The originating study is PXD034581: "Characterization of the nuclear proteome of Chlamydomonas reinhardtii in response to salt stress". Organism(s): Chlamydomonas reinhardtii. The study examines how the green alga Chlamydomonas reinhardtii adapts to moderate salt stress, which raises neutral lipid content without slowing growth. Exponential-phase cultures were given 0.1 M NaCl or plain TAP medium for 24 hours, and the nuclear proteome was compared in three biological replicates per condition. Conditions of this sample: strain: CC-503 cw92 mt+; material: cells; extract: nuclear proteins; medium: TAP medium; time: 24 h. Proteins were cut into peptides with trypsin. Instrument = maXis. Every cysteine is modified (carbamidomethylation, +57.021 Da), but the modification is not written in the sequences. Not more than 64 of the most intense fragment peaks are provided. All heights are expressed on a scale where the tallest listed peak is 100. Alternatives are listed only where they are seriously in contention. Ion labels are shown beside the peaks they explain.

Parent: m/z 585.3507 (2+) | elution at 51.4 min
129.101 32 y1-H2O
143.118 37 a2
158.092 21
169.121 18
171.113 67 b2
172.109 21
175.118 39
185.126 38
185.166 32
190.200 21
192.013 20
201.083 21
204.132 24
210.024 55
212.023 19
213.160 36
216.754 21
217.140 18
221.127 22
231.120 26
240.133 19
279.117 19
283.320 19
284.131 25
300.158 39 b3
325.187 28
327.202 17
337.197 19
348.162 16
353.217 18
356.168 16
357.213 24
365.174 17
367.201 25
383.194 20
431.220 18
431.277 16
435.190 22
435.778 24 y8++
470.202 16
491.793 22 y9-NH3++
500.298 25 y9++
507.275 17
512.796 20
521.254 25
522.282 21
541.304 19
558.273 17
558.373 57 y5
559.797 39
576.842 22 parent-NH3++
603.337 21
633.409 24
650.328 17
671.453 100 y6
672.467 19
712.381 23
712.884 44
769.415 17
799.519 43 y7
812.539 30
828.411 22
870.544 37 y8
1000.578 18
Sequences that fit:
#1 GLEAQLAALRK - very high
Observed mass: 1168.687 Da
Stretches of unproven order: G1-L2, A7-K11